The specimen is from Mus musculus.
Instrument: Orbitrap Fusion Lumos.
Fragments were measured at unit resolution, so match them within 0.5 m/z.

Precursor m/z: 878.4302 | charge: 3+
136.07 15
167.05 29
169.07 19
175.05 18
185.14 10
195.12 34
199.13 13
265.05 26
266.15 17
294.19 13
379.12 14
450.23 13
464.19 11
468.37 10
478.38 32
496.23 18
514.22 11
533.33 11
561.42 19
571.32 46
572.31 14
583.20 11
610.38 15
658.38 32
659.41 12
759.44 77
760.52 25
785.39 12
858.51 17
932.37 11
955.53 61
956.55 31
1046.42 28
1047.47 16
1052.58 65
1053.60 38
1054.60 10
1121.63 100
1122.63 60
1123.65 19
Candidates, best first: no reliable match
Precursor neutral mass: 2632.269 Da